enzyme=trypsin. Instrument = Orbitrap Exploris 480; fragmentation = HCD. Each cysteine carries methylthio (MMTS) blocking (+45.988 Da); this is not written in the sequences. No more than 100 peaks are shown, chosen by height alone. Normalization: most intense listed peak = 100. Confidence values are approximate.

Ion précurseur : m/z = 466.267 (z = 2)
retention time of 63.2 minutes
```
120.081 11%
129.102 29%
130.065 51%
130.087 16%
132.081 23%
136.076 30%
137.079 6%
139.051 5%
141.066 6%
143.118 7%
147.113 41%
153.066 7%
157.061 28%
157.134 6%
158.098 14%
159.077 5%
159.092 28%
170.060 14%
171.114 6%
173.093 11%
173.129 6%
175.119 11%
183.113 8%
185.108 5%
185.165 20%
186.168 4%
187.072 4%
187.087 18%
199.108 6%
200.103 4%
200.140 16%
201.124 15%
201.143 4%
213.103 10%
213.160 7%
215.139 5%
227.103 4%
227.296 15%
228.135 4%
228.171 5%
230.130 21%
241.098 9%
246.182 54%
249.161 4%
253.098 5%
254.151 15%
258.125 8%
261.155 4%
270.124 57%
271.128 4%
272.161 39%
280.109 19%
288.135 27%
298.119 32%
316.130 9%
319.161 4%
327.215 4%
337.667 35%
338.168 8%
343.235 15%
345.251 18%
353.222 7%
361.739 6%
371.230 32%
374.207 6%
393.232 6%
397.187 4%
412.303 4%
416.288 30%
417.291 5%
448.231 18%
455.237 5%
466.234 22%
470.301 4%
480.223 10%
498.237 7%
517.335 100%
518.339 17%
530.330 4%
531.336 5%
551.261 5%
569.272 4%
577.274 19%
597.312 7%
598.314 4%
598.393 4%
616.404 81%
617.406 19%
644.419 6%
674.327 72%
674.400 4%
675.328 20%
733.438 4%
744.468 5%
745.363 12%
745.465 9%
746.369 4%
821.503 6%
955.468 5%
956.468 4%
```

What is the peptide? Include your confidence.
EWVTAVVK, 99%

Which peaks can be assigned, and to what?
129.102 (y(1)-H2O); 130.087 (y(1)-NH3); 147.113 (y(1)); 159.092 (imm(W)); 228.171 (y(2)-H2O); 246.182 (y(2)); 254.151 (internal-VTA-H2O); 272.161 (internal-VTA); 288.135 (a(2)); 298.119 (b(2)-H2O); 316.130 (b(2)); 345.251 (y(3)); 371.230 (internal-VTAV); 393.232 (y(7)-NH3++); 397.187 (b(3)-H2O); 416.288 (y(4)); 417.291 (y(4) iso1); 498.237 (b(4)-H2O); 517.335 (y(5)); 518.339 (y(5) iso1); 569.272 (b(5)-H2O); 598.393 (y(6)-H2O); 616.404 (y(6)); 617.406 (y(6) iso1)

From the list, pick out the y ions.
y1, y2, y3, y4, y5 and y6.

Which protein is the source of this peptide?
NPL4-like protein 1 (At3g63000, Q9LYC2), residues 247 to 254; the same sequence is also encoded elsewhere (other genes: 5).

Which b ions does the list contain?
b2.